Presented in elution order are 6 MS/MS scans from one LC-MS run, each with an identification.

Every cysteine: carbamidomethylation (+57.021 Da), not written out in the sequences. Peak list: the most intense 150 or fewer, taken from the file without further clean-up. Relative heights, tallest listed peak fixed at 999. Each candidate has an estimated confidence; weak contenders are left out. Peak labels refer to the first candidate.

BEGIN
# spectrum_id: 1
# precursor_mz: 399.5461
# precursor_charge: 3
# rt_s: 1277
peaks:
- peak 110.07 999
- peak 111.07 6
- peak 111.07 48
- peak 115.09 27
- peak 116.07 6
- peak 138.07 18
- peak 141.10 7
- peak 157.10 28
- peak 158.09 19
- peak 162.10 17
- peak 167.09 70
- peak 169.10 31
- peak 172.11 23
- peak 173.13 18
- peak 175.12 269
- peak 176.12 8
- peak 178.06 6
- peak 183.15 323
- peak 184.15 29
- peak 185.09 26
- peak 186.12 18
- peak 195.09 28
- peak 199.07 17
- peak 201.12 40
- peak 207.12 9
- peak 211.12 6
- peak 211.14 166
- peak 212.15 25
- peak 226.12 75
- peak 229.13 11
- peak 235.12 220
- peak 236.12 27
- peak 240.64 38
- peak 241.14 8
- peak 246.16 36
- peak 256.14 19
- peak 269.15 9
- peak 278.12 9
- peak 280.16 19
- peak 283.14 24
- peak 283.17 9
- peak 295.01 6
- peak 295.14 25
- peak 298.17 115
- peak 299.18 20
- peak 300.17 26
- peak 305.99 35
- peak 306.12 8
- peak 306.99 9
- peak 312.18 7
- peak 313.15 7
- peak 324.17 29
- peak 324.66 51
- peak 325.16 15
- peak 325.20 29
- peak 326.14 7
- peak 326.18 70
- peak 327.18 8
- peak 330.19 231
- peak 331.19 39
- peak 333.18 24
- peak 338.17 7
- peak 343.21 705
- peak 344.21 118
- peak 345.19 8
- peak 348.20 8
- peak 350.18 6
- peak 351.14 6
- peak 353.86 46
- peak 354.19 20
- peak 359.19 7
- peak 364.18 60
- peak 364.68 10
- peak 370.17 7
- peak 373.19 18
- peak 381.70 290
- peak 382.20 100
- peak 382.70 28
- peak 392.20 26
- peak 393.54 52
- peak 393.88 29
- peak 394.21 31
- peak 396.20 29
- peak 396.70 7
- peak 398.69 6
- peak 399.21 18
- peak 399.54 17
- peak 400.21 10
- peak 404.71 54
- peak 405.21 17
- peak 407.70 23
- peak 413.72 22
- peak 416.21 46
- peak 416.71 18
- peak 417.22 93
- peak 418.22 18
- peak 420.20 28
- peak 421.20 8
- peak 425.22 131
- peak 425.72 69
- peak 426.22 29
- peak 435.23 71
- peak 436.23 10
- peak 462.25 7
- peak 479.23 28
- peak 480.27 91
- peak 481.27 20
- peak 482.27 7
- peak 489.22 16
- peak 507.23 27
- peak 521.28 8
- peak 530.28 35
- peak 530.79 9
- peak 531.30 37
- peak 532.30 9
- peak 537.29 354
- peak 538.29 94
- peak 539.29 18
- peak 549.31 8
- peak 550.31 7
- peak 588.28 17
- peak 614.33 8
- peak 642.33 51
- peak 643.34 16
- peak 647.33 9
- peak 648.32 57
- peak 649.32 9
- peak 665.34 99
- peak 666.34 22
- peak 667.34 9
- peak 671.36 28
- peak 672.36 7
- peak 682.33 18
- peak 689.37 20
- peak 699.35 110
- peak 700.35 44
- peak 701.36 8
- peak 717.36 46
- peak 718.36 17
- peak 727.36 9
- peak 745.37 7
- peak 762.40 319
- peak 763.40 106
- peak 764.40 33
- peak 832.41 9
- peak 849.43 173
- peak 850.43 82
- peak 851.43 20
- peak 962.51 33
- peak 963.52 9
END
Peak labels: 110.07 = immonium H, 343.21 = y3, 537.29 = y5, 183.15 = PL-CO internal, 762.40 = y7, 381.70 = y7++, 175.12 = y1, 330.19 = b3-H2O, 235.12 = b2, 849.43 = y8, 211.14 = PL internal, 425.22 = y8++, 344.21 = y3 13C, 298.17 = PLS internal, 699.35 = b7-H2O, 763.40 = y7 13C, 382.20 = y7++ 13C, 665.34 = y6, 538.29 = y5 13C, 417.22 = b4-H2O, 480.27 = y4, 850.43 = y8 13C, 226.12 = PQ internal, 435.23 = b4, 167.09 = GH-CO internal, 326.18 = y3-NH3, 425.72 = y8++ 13C, 648.32 = y6-NH3, 393.54 = p-H2O+++, 642.33 = b6-H2O, 324.66 = y6-NH3++, 111.07 = immonium H 13C, 717.36 = b7, 353.86 = y10+++, 416.21 = y8-H2O++, 700.35 = b7-H2O 13C, 201.12 = LS internal, 331.19 = b3-H2O 13C, 240.64 = y4++, 246.16 = y2, 530.28 = y10++, 764.40 = y7 13C2, 962.51 = y9, 169.10 = PA internal, 394.21 = p-H2O+++ 13C2, 325.20 = y3-H2O, 426.22 = y8++ 13C2, 184.15 = PL-CO internal 13C, 393.88 = p-H2O+++ 13C, 420.20 = PQGH internal, 382.70 = y7++ 13C2, 195.09 = GH internal, 157.10 = SP-CO internal, 236.12 = b2 13C, 185.09 = SP internal, 295.14 = SPQ-H2O internal, 212.15 = PL internal 13C, 333.18 = y6++, 283.14 = PQG internal, 172.11 = y3++, 666.34 = y6 13C, 481.27 = y4 13C, 851.43 = y8 13C2, 689.37 = a7, 299.18 = PLS internal 13C, 354.19 = y10+++ 13C, 280.16 = PLS-H2O internal, 158.09 = y1-NH3, 416.71 = y8-H2O++ 13C, 173.13 = LS-CO internal, 418.22 = b4-H2O 13C, 539.29 = y5 13C2, 588.28 = PQGHPA internal, 399.54 = p+++, 718.36 = b7 13C, 643.34 = b6-H2O 13C, 325.16 = y6-NH3++ 13C, 229.13 = y2-NH3, 436.23 = b4 13C, 530.79 = y10++ 13C, 667.34 = y6 13C2, 269.15 = y5++, 649.32 = y6-NH3 13C, 963.52 = y9 13C, 207.12 = a2, 327.18 = y3-NH3 13C, 241.14 = y4++ 13C, 701.36 = b7-H2O 13C2, 521.28 = y10-H2O++, 421.20 = PQGH internal 13C, 176.12 = y1 13C, 348.20 = b3, 482.27 = y4 13C2, 370.17 = SPQG internal, 313.15 = SPQ internal, 141.10 = PA-CO internal, 359.19 = b7++, 745.37 = y7-NH3, 350.18 = b7-H2O++
Proposed sequence: HPLSPQGHPAR
Reliability: 99%
Intensity explained: 90% | Species: Homo sapiens

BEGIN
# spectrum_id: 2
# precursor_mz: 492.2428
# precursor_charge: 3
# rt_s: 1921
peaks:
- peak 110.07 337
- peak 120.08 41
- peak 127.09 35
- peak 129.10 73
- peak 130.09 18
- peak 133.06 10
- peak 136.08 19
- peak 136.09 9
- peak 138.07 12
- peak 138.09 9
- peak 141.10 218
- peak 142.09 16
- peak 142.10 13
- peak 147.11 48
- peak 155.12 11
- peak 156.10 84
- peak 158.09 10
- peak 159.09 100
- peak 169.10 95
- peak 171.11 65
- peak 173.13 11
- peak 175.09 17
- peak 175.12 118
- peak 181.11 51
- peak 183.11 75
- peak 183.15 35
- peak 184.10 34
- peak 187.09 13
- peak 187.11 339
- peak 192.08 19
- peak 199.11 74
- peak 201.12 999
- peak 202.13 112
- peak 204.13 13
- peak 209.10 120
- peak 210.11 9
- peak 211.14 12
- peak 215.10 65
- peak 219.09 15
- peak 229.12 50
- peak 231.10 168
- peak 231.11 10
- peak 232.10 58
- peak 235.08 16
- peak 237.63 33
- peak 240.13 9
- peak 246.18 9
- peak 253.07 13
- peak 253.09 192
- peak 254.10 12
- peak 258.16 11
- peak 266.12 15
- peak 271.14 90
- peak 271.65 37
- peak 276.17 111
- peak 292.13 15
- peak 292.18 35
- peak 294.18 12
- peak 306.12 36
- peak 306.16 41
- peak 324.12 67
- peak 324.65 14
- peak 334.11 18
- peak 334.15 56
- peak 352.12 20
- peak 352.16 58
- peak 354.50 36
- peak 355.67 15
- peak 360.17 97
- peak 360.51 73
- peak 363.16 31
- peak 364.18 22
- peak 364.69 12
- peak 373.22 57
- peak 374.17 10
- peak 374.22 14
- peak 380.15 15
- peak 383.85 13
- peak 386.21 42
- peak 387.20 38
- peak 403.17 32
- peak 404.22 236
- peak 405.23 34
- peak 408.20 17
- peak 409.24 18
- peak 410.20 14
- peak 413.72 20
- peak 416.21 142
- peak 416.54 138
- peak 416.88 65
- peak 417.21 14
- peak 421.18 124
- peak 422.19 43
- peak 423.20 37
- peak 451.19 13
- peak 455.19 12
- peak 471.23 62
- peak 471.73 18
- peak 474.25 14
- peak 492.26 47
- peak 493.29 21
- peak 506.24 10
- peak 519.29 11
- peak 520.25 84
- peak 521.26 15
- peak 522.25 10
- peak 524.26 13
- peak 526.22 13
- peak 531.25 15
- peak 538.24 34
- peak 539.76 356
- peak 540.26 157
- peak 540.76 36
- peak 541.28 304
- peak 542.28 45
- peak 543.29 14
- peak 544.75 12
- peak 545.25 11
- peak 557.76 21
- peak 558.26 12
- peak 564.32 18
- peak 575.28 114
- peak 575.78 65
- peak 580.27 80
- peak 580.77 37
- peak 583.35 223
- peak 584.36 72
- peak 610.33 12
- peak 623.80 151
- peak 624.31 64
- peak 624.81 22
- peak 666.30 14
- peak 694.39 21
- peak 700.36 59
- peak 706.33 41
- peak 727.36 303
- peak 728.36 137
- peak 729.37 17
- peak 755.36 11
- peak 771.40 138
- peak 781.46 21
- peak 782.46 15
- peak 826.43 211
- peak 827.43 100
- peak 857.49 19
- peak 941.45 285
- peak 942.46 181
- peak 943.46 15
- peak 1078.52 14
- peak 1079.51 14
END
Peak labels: 201.12 = a2, 539.76 = y8++, 187.11 = DV-CO internal, 110.07 = immonium H, 541.28 = y4, 727.36 = y5, 941.45 = y7, 404.22 = y3, 141.10 = PA-CO internal, 826.43 = y6, 253.09 = HD internal, 942.46 = y7 13C, 540.26 = y8++ 13C, 623.80 = y10++, 416.21 = y10+++, 416.54 = y10+++ 13C, 728.36 = y5 13C, 421.18 = PAHD internal, 209.10 = AH internal, 175.12 = y1, 575.28 = y9++, 202.13 = a2 13C, 276.17 = y2, 827.43 = y6 13C, 159.09 = immonium W, 169.10 = PA internal, 271.14 = y4++, 520.25 = PAHDV internal, 416.88 = y10+++ 13C2, 575.78 = y9++ 13C, 215.10 = DV internal, 624.31 = y10++ 13C, 471.23 = y7++, 352.16 = HDV internal, 181.11 = AH-CO internal, 229.12 = b2, 542.28 = y4 13C, 422.19 = PAHD internal 13C, 386.21 = y3-H2O, 306.16 = PAH internal, 387.20 = y3-NH3, 423.20 = AHDV internal, 271.65 = y4++ 13C, 540.76 = y8++ 13C2, 183.15 = IP-CO internal, 405.23 = y3 13C, 538.24 = HDVW internal, 624.81 = y10++ 13C2, 364.18 = y5++, 413.72 = y6++, 471.73 = y7++ 13C, 729.37 = y5 13C2, 531.25 = y8-NH3++, 355.67 = y5-NH3++, 521.26 = PAHDV internal 13C, 266.12 = HQ internal, 943.46 = y7 13C2, 1078.52 = y8, 1079.51 = y8 13C, 524.26 = y4-NH3, 383.85 = y9+++, 142.10 = PA-CO internal 13C, 211.14 = IP internal, 254.10 = HD internal 13C, 258.16 = y2-H2O, 158.09 = y1-NH3, 210.11 = AH internal 13C
Proposed sequence: DIPAHDVWHQTR
Reliability: 99%
Intensity explained: 72% | Species: Homo sapiens

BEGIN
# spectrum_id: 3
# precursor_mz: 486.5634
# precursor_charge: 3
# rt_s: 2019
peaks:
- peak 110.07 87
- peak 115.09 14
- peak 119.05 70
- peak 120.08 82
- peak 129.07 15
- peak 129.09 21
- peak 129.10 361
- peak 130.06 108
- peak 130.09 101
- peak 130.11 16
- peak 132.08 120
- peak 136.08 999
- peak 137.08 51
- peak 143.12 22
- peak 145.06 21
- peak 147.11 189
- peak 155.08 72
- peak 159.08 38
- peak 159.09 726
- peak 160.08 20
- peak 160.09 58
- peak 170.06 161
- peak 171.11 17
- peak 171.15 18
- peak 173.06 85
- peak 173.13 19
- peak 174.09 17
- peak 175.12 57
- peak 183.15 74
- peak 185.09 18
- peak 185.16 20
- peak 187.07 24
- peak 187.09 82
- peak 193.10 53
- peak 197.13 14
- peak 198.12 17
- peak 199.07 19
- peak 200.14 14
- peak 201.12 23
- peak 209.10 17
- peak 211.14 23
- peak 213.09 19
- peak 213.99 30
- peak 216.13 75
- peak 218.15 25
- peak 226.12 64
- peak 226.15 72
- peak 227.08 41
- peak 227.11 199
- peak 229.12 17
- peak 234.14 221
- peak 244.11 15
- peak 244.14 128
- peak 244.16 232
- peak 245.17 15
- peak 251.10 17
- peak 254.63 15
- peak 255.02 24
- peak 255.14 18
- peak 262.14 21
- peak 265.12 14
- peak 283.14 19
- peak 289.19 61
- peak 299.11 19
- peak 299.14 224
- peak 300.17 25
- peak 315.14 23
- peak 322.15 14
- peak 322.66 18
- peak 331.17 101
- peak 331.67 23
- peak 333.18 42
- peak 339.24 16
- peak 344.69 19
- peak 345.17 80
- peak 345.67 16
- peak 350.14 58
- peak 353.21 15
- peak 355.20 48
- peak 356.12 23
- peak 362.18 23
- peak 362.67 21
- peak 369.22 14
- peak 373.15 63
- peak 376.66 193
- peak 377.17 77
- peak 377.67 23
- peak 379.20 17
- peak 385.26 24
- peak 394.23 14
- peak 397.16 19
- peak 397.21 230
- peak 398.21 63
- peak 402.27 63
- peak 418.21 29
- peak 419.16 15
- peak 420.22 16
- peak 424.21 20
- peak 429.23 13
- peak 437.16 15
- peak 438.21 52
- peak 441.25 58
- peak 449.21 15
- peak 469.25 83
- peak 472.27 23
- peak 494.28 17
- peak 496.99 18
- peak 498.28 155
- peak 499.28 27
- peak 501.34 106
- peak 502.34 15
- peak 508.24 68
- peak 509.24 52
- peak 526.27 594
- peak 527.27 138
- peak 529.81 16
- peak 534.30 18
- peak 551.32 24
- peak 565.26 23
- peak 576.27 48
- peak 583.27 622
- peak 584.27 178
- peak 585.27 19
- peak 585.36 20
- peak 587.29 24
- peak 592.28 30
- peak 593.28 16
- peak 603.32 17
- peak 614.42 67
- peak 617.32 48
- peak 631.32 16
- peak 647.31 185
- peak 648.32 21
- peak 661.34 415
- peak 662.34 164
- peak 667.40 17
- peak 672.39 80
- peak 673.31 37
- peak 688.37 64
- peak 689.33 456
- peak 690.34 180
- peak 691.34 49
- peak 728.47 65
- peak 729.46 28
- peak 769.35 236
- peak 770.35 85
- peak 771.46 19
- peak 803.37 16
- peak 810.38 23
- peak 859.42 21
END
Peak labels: 136.08 = immonium Y, 159.09 = immonium W, 583.27 = y5, 526.27 = b6, 689.33 = b7, 661.34 = a7, 129.10 = y1-H2O, 769.35 = y6, 397.21 = y3, 234.14 = y2, 227.11 = b2-NH3, 376.66 = y6-NH3++, 147.11 = y1, 690.34 = b7 13C, 584.27 = y5 13C, 662.34 = a7 13C, 498.28 = a6, 527.27 = b6 13C, 244.14 = b2, 130.09 = y1-NH3, 770.35 = y6 13C, 469.25 = b5, 345.17 = b7++, 377.17 = y6-NH3++ 13C, 216.13 = y2-H2O, 155.08 = PG internal, 508.24 = y4-H2O, 226.12 = PGA internal, 398.21 = y3 13C, 373.15 = WGE internal, 441.25 = a5, 160.09 = immonium W 13C, 438.21 = b8++, 137.08 = immonium Y 13C, 691.34 = b7 13C2, 159.08 = GE-CO internal, 499.28 = a6 13C, 187.07 = GE internal, 377.67 = y6-NH3++ 13C2, 565.26 = y5-H2O, 283.14 = PGAG internal, 379.20 = y3-H2O, 251.10 = YS internal, 130.11 = y1-H2O 13C, 345.67 = b7++ 13C, 129.07 = GA internal, 437.16 = GEYS internal, 254.63 = b6-H2O++
Proposed sequence: SRPGAGYWGEYSK
Reliability: 99%
Intensity explained: 66% | Species: Homo sapiens

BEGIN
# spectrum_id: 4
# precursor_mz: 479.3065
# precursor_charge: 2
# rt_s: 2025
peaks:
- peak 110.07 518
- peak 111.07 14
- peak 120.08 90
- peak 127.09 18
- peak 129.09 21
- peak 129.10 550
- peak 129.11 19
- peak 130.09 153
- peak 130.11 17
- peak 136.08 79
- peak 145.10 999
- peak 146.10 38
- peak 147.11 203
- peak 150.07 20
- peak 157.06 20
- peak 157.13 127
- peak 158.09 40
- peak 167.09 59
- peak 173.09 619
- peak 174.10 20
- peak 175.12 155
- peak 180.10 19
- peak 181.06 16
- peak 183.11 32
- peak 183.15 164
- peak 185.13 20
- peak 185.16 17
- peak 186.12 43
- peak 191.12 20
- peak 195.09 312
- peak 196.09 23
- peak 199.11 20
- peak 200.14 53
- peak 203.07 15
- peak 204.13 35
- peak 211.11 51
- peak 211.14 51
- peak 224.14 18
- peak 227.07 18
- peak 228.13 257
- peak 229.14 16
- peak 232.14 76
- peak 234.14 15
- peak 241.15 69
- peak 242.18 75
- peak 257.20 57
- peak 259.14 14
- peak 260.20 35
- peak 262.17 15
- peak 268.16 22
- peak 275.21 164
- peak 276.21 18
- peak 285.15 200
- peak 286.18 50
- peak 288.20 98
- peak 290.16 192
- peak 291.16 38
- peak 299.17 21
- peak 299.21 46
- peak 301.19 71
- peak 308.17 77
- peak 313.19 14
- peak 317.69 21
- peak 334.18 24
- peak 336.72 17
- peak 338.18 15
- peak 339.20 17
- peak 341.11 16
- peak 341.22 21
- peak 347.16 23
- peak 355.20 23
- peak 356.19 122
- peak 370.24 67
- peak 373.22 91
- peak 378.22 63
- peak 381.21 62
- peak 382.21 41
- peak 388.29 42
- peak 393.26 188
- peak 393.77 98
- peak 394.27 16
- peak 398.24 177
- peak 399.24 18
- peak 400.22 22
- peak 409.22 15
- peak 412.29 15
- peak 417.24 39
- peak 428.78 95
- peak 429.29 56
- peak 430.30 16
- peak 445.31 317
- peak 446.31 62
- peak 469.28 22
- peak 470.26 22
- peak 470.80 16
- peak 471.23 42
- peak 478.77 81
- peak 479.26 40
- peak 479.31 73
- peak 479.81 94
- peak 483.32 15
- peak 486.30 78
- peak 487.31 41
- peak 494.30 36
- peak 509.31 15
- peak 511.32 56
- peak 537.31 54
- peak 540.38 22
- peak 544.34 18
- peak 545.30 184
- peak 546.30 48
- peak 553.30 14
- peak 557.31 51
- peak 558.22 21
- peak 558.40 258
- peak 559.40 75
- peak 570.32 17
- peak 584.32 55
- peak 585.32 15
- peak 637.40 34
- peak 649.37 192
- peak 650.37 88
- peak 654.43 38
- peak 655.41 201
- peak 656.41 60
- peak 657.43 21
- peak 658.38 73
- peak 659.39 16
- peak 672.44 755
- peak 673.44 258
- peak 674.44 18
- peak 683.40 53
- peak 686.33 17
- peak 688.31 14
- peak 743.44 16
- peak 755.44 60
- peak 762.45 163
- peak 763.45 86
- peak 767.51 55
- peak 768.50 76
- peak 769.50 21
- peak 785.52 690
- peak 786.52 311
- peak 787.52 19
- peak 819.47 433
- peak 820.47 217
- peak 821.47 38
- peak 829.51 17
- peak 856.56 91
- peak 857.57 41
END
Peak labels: 145.10 = a2, 672.44 = y6, 785.52 = y7, 173.09 = b2, 129.10 = y1-H2O, 445.31 = y4, 786.52 = y7 13C, 558.40 = y5, 673.44 = y6 13C, 228.13 = IN internal, 147.11 = y1, 655.41 = y6-NH3, 285.15 = NLG internal, 393.26 = y7++, 398.24 = INLG internal, 275.21 = y2, 130.09 = y1-NH3, 157.13 = AI-CO internal, 393.77 = y7++ 13C, 428.78 = y8++, 856.56 = y8, 768.50 = y7-NH3, 242.18 = LK internal, 559.40 = y5 13C, 479.31 = p++, 446.31 = y4 13C, 656.41 = y6-NH3 13C, 257.20 = y2-H2O, 429.29 = y8++ 13C, 200.14 = IN-CO internal, 683.40 = b7, 286.18 = b3, 299.21 = GLK internal, 388.29 = y3, 382.21 = b4-H2O, 857.57 = y8 13C, 146.10 = a2 13C, 268.16 = b3-H2O, 400.22 = b4, 341.22 = INL internal, 769.50 = y7-NH3 13C, 299.17 = AIN internal, 174.10 = b2 13C, 185.13 = AI internal, 787.52 = y7 13C2, 276.21 = y2 13C, 399.24 = INLG internal 13C, 674.44 = y6 13C2, 130.11 = y1-H2O 13C, 336.72 = y6++, 570.32 = b6, 229.14 = IN internal 13C, 394.27 = y7++ 13C2, 412.29 = LGLK internal, 553.30 = b6-NH3
Proposed sequence: TAINLGLKK
Reliability: 99%
Intensity explained: 58% | Species: Homo sapiens

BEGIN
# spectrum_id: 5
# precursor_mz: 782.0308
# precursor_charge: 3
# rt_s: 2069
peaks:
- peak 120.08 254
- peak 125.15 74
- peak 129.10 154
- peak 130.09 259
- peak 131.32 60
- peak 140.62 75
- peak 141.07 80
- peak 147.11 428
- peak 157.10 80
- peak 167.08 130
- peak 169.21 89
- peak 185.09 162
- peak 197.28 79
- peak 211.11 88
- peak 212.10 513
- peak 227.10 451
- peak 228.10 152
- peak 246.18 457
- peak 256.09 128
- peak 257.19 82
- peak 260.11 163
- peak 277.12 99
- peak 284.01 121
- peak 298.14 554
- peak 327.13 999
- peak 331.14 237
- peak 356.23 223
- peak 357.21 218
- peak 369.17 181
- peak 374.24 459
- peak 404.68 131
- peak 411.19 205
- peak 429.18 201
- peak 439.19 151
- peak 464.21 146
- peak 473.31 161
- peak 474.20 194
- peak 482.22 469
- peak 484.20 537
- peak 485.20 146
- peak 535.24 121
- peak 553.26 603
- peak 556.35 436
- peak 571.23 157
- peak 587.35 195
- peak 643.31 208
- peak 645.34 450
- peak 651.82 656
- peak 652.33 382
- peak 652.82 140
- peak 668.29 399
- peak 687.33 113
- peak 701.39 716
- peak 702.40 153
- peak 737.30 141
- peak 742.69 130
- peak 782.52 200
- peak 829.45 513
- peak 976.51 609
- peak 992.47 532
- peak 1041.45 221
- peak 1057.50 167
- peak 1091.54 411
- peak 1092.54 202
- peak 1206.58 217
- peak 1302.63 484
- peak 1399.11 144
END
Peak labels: 327.13 = PND internal, 701.39 = y6, 651.82 = y11++, 976.51 = y8, 553.26 = b6, 298.14 = PEA internal, 484.20 = PEAAD internal, 212.10 = PN internal, 829.45 = y7, 1302.63 = y11, 482.22 = b5, 374.24 = y3, 246.18 = y2, 227.10 = PE internal, 147.11 = y1, 1091.54 = y9, 668.29 = b7, 652.33 = y11++ 13C, 130.09 = y1-NH3, 120.08 = immonium F, 356.23 = y3-H2O, 1041.45 = b12, 357.21 = y3-NH3, 643.31 = y11-NH3++, 411.19 = b4, 1092.54 = y9 13C, 587.35 = y5, 474.20 = PNDF internal, 185.09 = b2, 473.31 = y4, 129.10 = y1-H2O, 485.20 = PEAAD internal 13C, 464.21 = b5-H2O, 737.30 = b8-H2O, 167.08 = b2-H2O, 157.10 = a2
Proposed sequence: PSPEAADSASGAPNDFQNNVQVK selected as M+1
Reliability: 90%
Intensity explained: 72% | Species: Homo sapiens

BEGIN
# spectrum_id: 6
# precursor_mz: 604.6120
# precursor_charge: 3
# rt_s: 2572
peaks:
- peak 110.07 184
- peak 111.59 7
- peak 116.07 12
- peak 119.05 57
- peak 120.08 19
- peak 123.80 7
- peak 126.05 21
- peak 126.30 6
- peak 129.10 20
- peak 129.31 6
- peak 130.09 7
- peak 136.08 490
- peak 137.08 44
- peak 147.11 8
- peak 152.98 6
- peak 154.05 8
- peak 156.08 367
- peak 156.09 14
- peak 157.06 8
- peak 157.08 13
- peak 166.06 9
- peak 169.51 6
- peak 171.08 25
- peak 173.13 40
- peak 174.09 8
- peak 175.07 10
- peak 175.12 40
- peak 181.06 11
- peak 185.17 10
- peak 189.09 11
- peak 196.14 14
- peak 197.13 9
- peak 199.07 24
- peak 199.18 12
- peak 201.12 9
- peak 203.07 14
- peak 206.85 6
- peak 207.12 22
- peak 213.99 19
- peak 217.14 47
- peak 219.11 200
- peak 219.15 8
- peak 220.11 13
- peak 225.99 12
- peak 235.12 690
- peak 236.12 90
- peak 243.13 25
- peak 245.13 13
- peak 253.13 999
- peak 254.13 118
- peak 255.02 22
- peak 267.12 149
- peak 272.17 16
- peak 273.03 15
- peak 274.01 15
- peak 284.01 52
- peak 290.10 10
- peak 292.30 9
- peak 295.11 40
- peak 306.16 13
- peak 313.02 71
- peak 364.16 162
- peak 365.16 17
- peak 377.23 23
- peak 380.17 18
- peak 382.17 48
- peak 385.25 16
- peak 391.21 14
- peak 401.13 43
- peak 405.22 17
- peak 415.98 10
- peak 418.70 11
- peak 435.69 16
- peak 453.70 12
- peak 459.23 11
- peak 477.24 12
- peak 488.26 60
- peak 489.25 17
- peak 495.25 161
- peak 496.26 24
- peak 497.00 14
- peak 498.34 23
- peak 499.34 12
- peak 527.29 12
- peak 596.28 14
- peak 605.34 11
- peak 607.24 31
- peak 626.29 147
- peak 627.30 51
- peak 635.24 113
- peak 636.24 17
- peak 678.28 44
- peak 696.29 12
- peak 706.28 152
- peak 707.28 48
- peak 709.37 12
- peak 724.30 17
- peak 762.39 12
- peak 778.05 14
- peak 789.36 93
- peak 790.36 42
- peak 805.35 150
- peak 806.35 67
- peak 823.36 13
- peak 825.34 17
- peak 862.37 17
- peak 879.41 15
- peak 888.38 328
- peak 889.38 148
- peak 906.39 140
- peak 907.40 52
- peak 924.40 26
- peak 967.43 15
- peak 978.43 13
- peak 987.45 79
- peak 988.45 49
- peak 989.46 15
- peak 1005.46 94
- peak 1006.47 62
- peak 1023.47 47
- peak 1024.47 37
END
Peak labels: 253.13 = y2, 235.12 = y2-H2O, 136.08 = immonium Y, 156.08 = y1, 110.07 = immonium H, 364.16 = y3-H2O, 495.25 = y4, 706.28 = b7-H2O, 805.35 = b8-H2O, 267.12 = YM-CO internal, 626.29 = y5, 906.39 = b9-H2O, 254.13 = y2 13C, 635.24 = b6-H2O, 1005.46 = b10-H2O, 789.36 = y6, 236.12 = y2-H2O 13C, 806.35 = b8-H2O 13C, 1006.47 = b10-H2O 13C, 907.40 = b9-H2O 13C, 627.30 = y5 13C, 707.28 = b7-H2O 13C, 382.17 = y3, 217.14 = ML-CO internal, 1023.47 = b10, 137.08 = immonium Y 13C, 401.13 = b4-H2O, 790.36 = y6 13C, 295.11 = YM internal, 173.13 = VT-CO internal, 1024.47 = b10 13C, 924.40 = b9, 243.13 = LE internal, 199.07 = b2-H2O, 496.26 = y4 13C, 636.24 = b6-H2O 13C, 365.16 = y3-H2O 13C, 405.22 = PHAV internal, 203.07 = SD internal, 306.16 = PHA internal, 823.36 = b8, 157.08 = y1 13C, 245.13 = ML internal, 453.70 = b9-H2O++, 477.24 = y4-H2O, 605.34 = PHAVTV internal, 189.09 = a2, 175.07 = SD-CO internal, 290.10 = SDS internal, 201.12 = VT internal
Proposed sequence: ESDSPHAVTVYMLEPH
Reliability: 99%
Intensity explained: 73% | Species: Homo sapiens

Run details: The sample originates from Homo sapiens. Note that fragmentation was by HCD.